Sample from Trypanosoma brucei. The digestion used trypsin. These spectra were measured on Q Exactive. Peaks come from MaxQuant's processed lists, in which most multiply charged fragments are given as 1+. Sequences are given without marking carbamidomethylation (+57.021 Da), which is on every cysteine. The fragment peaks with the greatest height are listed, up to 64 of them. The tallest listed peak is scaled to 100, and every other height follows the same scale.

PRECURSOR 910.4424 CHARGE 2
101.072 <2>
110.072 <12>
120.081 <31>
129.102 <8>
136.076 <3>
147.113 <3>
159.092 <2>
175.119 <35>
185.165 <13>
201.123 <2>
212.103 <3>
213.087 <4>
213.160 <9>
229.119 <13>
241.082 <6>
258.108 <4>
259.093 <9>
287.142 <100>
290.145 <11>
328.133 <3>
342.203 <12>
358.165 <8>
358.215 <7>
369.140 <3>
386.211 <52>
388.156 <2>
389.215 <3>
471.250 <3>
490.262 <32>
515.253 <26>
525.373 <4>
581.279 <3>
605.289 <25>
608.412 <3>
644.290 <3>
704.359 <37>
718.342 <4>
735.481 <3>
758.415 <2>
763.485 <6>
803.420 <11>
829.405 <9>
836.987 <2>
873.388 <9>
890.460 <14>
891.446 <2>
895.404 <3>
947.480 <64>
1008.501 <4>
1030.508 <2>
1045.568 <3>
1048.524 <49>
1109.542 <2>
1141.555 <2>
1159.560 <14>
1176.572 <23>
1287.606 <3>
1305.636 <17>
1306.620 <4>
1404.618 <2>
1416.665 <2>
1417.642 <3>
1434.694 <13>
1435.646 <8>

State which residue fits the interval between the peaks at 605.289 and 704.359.
A residue mass of 99.068, that of valine (V), matches the observed gap of 99.070.

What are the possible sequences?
{"[+42.0106]-MLVEEQTGSVVDTVDR": "very high, 99%"}

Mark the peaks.
immonium Q	101.072
y(1)	175.119
int. LV-CO	185.165
int. TV	201.123
int. LV	213.160
int. VE	229.119
int. EE-H2O	241.082
int. EQ	258.108
int. EE	259.093
b(2)	287.142
y(2)	290.145
int. LVE	342.203
a(3)	358.215
b(3)	386.211
y(3)	389.215
y(4)	490.262
b(4)	515.253
y(5)	605.289
b(5)	644.290
y(6)	704.359
y(7)	803.420
y(8)	890.460
y(9)	947.480
y(10)-H2O	1030.508
y(10)	1048.524
y(11)-NH3	1159.560
y(11)	1176.572
y(12)-H2O	1287.606
y(12)	1305.636
y(13)-H2O	1416.665
y(13)-NH3	1417.642

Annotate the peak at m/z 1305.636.
m/z 1305.636 is assigned as y(12), that is, the last 12 residues (EQTGSVVDTVDR), charge 1+.

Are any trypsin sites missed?
No.

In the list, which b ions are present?
b2, b3, b4 and b5.